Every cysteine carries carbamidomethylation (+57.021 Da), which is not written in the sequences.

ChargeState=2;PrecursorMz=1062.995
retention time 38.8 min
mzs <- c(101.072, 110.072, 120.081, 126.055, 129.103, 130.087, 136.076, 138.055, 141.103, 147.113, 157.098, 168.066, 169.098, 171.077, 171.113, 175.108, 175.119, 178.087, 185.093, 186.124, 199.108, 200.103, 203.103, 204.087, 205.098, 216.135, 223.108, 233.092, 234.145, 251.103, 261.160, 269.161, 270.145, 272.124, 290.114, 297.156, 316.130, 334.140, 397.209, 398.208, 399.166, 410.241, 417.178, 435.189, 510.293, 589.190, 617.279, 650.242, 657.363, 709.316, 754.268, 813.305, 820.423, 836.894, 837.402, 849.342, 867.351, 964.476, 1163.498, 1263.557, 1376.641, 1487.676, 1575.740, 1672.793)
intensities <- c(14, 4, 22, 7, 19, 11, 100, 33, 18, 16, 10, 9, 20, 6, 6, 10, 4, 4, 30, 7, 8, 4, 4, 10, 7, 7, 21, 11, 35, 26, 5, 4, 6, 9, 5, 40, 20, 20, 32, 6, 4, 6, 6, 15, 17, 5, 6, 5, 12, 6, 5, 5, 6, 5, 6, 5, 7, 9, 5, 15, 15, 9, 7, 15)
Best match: YSTTPAQLN(-17.03)SDGSYFLYSK (70%)
Assigned peaks:
136.076: imm(Y)
297.156: int. PAQ
234.145: y2
397.209: y3
185.093: int. TT-18
251.103: b2
120.081: imm(F)
223.108: a2
334.140: b3-18
169.098: int. PA
129.103: y1-18
141.103: int. PA-28
510.293: y4
147.113: y1
1376.641: y12
435.189: b4-18
1263.557: y11
1672.793: y15
101.072: imm(Q)
657.363: y5
233.092: b2-18
130.087: y1-17
175.108: int. TT-28
964.476: y8
1487.676: y13-17
199.108: int. TP
216.135: y2-18
1575.740: y14
410.241: int. PAQL
398.208: int. TPAQ
837.402: y15^2 M+1
820.423: y6
171.113: int. TP-28
270.145: int. TPA
836.894: y15^2
261.160: int. FL
203.103: int. TT
200.103: int. AQ

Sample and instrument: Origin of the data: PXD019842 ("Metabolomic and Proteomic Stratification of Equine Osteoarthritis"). Taxon: Equus caballus. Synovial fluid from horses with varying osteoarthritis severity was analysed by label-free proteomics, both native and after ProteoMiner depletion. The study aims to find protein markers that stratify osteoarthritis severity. Sample conditions: material: synovial fluid; extract: native (no depletion). Cleavage enzyme: trypsin. Note that the instrument was Q Exactive.